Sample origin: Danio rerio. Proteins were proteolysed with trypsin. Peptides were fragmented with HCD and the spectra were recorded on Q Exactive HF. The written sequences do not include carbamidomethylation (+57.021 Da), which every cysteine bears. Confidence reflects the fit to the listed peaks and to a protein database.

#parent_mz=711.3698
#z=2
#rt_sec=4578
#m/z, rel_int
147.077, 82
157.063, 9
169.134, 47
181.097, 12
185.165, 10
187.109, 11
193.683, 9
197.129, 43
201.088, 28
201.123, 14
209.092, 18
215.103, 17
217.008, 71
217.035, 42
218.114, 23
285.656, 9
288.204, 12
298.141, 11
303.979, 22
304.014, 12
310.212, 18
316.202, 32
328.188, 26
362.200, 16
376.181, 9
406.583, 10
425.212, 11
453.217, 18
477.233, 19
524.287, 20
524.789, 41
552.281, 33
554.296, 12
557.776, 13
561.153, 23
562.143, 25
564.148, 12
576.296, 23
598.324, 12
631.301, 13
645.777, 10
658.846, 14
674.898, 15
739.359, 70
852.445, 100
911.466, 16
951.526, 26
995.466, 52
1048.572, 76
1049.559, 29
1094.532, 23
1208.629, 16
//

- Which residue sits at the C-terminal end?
  K, that is, lysine.

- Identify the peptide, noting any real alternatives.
  1) EPFPVIYVDSQK: 99%

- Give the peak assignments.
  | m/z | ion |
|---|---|
| 362.200 | y3 |
| 477.233 | y4 |
| 576.296 | y5 |
| 739.359 | y6 |
| 852.445 | y7 |
| 951.526 | y8 |
| 1048.572 | y9 |
| 524.789 | y9++ |
| 598.324 | y10++ |
| 209.092 | b2-H2O |
| 453.217 | b4-H2O |
| 552.281 | b5-H2O |
| 310.212 | PVI internal |

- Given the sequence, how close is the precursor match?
  Since the calculated m/z is 711.3692, the error works out to +0.9 ppm.

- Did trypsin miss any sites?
  None.

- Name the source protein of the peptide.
  Asparagine--tRNA ligase, cytoplasmic (nars1, A0A8N7TDX3), residues 94 to 105.